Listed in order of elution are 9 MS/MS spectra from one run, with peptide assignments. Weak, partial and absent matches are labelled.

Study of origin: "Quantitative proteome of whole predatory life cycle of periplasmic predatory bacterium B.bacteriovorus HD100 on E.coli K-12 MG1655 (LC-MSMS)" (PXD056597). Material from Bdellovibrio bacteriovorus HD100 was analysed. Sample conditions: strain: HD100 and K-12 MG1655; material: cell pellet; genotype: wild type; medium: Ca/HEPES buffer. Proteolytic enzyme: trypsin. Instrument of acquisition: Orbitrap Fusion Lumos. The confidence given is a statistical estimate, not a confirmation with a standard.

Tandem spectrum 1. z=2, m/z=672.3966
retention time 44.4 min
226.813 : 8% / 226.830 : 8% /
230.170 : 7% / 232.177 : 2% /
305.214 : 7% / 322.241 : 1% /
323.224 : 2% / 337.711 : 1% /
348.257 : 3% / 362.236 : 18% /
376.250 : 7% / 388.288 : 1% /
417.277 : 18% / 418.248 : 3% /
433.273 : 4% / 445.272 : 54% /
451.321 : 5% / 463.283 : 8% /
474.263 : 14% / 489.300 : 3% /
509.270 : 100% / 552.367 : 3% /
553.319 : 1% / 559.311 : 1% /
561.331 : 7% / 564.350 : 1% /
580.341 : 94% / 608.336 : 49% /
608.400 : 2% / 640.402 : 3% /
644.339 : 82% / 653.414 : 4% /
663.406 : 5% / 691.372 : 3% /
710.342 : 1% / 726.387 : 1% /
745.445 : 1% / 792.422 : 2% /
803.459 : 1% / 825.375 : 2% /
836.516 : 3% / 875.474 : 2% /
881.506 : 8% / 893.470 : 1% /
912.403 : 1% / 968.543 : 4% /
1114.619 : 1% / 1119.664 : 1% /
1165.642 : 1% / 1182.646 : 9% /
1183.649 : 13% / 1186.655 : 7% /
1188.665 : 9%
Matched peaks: {"451.32": "y1 +K[TMTpro]", "552.37": "y2 +T", "653.41": "y3 +T", "881.51": "y5 +PM", "968.54": "y6 +S", "376.25": "b1 +[TMTpro]-A", "463.28": "b2 +S", "691.37": "b4 +PM", "792.42": "b5 +T", "893.47": "b6 +T", "445.27": "b2-H2O", "348.26": "a1", "305.21": "tag ion"}
Match: [TMTpro]-ASPMTTK[TMTpro]
Est. probability: 99%

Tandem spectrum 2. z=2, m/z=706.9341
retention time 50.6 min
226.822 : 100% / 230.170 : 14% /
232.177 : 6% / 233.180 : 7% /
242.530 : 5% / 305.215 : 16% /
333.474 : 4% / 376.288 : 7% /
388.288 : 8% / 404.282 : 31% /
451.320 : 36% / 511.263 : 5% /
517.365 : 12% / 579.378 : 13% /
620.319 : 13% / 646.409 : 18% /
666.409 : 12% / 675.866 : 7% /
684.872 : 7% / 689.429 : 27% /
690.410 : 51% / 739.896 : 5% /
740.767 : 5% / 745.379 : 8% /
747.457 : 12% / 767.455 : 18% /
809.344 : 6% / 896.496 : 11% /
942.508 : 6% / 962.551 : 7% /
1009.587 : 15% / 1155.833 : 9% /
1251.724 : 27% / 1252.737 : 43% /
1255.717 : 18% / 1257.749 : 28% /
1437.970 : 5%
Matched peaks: {"451.32": "y1 +K[TMTpro]", "579.38": "y2 +Q", "666.41": "y3 +S", "767.46": "y4 +T", "896.50": "y5 +E", "1009.59": "y6 +L", "404.28": "b1 +[TMTpro]-V", "517.37": "b2 +L", "646.41": "b3 +E", "747.46": "b4 +T", "962.55": "b6 +SQ", "376.29": "a1", "305.22": "tag ion"}
Match: [TMTpro]-VLETSQK[TMTpro]
Est. probability: 99%

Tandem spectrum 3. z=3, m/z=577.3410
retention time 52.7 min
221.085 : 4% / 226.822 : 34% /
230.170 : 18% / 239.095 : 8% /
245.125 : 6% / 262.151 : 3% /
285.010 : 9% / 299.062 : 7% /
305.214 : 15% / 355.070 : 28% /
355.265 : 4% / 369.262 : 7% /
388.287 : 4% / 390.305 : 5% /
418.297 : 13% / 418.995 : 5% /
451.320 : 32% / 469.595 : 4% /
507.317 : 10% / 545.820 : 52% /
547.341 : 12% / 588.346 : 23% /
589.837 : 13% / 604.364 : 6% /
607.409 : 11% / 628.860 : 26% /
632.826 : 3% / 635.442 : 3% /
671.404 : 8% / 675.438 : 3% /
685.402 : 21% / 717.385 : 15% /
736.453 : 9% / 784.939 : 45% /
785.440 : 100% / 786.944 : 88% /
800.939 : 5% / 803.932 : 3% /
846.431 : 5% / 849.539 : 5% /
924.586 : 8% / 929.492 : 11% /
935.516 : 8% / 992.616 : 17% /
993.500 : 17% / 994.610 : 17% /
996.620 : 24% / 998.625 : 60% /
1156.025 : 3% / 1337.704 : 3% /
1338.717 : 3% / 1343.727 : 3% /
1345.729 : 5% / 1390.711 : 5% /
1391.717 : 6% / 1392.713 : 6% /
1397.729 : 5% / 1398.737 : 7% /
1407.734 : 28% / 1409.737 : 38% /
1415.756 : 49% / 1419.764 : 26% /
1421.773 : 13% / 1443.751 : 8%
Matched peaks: {"262.15": "y2 +SR", "588.35": "y6", "717.39": "y7 +E", "846.43": "y8 +E", "993.50": "y9 +F", "369.26": "b1 2+ +[TMTpro]-K[TMTpro]", "507.32": "b3 2+ +FE", "628.86": "b6 2+ +EGG", "685.40": "b7 2+ +L", "245.13": "y2-NH3", "305.21": "tag ion"}
Match: [TMTpro]-K[TMTpro]FEEGGLVSR
Est. probability: 99%

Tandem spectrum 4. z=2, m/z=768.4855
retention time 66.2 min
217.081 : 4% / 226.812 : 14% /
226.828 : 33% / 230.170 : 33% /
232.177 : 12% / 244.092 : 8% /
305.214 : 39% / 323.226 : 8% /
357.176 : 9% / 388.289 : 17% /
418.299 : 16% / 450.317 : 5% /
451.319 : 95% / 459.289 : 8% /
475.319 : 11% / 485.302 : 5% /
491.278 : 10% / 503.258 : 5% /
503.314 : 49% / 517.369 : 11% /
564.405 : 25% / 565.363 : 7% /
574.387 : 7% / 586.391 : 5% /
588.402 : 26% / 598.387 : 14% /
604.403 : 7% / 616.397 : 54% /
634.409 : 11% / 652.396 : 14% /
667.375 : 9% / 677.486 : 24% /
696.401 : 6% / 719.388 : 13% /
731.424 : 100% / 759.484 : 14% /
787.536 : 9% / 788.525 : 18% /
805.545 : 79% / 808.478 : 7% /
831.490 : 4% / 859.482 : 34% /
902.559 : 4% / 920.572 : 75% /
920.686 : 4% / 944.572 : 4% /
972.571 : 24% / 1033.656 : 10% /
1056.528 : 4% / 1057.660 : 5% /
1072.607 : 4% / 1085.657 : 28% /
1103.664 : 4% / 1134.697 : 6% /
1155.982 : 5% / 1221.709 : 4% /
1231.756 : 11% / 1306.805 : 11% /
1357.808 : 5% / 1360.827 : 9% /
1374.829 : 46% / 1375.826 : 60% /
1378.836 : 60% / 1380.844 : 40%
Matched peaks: {"451.32": "y1 +K[TMTpro]", "564.41": "y2 +L", "677.49": "y3 +L", "805.55": "y4 +Q", "920.57": "y5 +D", "1033.66": "y6 +I", "503.31": "b2 +[TMTpro]-TP", "616.40": "b3 +I", "731.42": "b4 +D", "859.48": "b5 +Q", "972.57": "b6 +L", "1085.66": "b7 +L", "787.54": "y4-H2O", "788.53": "y4-NH3", "902.56": "y5-H2O", "485.30": "b2-H2O", "598.39": "b3-H2O", "475.32": "a2", "588.40": "a3", "831.49": "a5", "944.57": "a6", "1057.66": "a7", "759.48": "p-H2O 2+", "244.09": "int DQ", "357.18": "int IDQ", "305.21": "tag ion"}
Match: [TMTpro]-TPIDQLLK[TMTpro]
Est. probability: 70%

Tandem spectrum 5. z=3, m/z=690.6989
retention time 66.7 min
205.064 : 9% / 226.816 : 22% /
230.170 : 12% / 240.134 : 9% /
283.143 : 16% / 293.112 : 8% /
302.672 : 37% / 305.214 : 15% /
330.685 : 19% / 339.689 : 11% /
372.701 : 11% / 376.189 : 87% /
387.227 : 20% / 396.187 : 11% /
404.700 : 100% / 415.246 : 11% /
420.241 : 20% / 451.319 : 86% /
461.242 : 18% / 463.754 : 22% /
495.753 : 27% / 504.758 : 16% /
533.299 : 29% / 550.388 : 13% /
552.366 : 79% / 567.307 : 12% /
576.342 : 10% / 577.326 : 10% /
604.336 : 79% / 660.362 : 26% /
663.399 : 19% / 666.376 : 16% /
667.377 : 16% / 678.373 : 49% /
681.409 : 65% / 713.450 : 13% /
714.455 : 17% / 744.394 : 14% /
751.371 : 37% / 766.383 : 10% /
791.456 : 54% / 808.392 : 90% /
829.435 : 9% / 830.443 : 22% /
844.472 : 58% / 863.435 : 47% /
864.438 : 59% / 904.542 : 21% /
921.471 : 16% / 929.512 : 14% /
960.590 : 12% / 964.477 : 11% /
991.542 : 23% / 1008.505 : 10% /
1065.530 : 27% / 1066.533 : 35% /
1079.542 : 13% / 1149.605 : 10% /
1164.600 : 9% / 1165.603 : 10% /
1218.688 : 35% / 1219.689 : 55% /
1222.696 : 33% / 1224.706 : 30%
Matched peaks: {"451.32": "y1 +K[TMTpro]", "552.37": "y2 +T", "681.41": "y3 +E", "844.47": "y4 +Y", "991.54": "y5 +F", "1149.61": "y7 +SA", "660.36": "y9 2+ +GL", "533.30": "b3 +[TMTpro]-GGN", "604.34": "b4 +A", "751.37": "b5 +M[Oxidation]", "808.39": "b6 +G", "921.47": "b7 +L", "1008.51": "b8 +S", "1079.54": "b9 +A", "663.40": "y3-H2O", "744.39": "b6-CH4SO", "576.34": "a4", "305.21": "tag ion"}
Match: [TMTpro]-GGNAM[Oxidation]GLSAFYETK[TMTpro]
Est. probability: 99%
Probable co-eluting peptide: [TMTpro]-SQGTLLVTTPNYSNLR (3+, m/z 690.05): b3 577.33, b4 678.37, y6 766.38, b5 791.46, y7 863.44, b6 904.54, y8 964.48, y9 1065.53, y10 1164.60

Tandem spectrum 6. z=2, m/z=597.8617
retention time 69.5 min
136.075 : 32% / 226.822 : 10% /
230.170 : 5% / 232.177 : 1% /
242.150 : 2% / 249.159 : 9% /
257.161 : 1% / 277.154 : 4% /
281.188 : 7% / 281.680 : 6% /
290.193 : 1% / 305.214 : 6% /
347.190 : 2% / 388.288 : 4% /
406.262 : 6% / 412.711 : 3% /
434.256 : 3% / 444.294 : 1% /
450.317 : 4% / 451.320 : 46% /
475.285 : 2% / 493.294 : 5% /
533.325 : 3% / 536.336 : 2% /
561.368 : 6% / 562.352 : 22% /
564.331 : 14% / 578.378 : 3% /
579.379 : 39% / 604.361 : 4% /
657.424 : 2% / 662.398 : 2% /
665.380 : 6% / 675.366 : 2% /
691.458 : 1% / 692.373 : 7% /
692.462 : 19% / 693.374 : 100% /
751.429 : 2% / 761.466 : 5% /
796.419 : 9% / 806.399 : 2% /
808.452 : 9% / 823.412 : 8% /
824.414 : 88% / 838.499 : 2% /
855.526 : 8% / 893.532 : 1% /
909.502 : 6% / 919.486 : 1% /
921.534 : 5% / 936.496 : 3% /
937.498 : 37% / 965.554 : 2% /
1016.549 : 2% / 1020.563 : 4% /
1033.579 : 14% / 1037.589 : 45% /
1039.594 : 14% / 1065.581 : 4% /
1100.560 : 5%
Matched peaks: {"444.29": "y4", "662.40": "y6 +AF", "761.47": "y7 +V", "434.26": "b1 +[TMTpro]-E", "533.33": "b2 +V", "604.36": "b3 +A", "751.43": "b4 +F", "808.45": "b5 +G", "921.53": "b6 +L", "257.16": "y2-NH3", "406.26": "a1", "305.21": "tag ion"}
Match: [TMTpro]-EVAFGLVR
Est. probability: 90%
Probable co-eluting peptide: [TMTpro]-TSAEMLYLQK[TMTpro] (3+, m/z 598.01): y1 451.32, b2 493.29, b3 564.33, y2 579.38, y3 692.46, b4 693.37, b5 824.41, y4 855.53, b6 937.50, b7 1100.56

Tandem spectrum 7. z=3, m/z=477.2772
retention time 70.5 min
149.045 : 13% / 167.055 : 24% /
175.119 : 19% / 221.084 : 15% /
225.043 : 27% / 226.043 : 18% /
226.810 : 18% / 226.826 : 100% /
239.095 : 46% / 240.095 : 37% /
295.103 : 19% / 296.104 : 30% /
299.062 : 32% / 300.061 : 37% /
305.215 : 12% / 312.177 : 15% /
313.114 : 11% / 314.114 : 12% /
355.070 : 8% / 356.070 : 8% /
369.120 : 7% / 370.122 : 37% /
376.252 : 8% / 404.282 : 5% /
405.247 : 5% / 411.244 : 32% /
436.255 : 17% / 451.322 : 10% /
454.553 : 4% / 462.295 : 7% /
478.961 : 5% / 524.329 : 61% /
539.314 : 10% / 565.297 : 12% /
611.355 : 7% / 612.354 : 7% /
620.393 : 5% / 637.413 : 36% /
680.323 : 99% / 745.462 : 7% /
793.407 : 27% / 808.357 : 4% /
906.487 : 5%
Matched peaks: {"175.12": "y1 +R", "312.18": "y2 +H", "411.24": "y3 +V", "524.33": "y4 +L", "637.41": "y5 +L", "436.26": "b1 +[TMTpro]-M", "565.30": "b2 +E", "680.32": "b3 +D", "793.41": "b4 +I", "906.49": "b5 +L", "305.22": "tag ion"}
Match: [TMTpro]-MEDILLVHR
Est. probability: 99%

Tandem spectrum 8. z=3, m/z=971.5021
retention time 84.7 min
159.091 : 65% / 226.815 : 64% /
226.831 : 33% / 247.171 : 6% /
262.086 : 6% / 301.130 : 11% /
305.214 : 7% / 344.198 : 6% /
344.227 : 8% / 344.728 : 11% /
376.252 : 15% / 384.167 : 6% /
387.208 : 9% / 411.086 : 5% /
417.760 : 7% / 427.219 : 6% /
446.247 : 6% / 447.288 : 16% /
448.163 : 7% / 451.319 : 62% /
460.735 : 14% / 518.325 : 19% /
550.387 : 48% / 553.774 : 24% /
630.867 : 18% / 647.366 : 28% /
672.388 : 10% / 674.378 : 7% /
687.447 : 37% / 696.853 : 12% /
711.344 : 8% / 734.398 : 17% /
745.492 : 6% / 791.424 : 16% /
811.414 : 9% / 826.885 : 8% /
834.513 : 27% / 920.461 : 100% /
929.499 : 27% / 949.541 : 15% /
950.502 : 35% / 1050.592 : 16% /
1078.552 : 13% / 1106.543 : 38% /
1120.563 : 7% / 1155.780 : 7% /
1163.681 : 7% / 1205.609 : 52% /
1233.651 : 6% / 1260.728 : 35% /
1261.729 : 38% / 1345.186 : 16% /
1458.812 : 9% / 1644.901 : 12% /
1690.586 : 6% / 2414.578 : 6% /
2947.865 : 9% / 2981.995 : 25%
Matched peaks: {"451.32": "y1 +K[TMTpro]", "550.39": "y2 +V", "687.45": "y3 +H", "344.23": "y3 2+", "834.51": "y4 +F", "417.76": "y4 2+", "949.54": "y5 +D", "1050.59": "y6 +T", "1163.68": "y7 +L", "1260.73": "y8 +P", "630.87": "y8 2+", "376.25": "b1 +[TMTpro]-A", "447.29": "b2 +A", "518.33": "b3 +A", "647.37": "b4 +E", "734.40": "b5 +S", "791.42": "b6 +G", "920.46": "b7 +E", "1106.54": "b8 +W", "1205.61": "b9 +V", "1078.55": "a8", "262.09": "int NM[Oxidation]", "301.13": "int WN", "427.22": "int PLTD", "448.16": "int WNM[Oxidation]", "711.34": "int PLTDFH", "159.09": "Imm-W", "305.21": "tag ion", "1261.73": "y8 M+1"}
Match: [TMTpro]-AAAESGEWVWNM[Oxidation]PLTDFHVK[TMTpro]
Est. probability: 99%

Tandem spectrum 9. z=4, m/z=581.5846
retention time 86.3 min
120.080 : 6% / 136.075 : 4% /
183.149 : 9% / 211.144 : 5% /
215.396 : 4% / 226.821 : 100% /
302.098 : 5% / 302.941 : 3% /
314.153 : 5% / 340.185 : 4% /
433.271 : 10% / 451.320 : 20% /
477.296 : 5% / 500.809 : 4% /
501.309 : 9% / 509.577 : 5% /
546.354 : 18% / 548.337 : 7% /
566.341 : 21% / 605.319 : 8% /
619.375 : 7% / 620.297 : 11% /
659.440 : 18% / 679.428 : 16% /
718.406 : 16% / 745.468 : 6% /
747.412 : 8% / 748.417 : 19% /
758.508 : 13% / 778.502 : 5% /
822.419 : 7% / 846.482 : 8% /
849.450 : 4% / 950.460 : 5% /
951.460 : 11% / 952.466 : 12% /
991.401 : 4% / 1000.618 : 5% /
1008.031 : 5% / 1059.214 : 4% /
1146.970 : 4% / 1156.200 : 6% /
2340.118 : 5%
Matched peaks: {"451.32": "y1 +K[TMTpro]", "566.34": "y2 +D", "679.43": "y3 +L", "778.50": "y4 +V", "433.27": "b1 +[TMTpro]-Q", "546.35": "b2 +L", "659.44": "b3 +L", "758.51": "b4 +V", "1000.62": "b6 +NQ", "548.34": "y2-H2O", "302.10": "int GED"}
Match: [TMTpro]-QLLVNQLGEDMVLDK[TMTpro]
Est. probability: 99%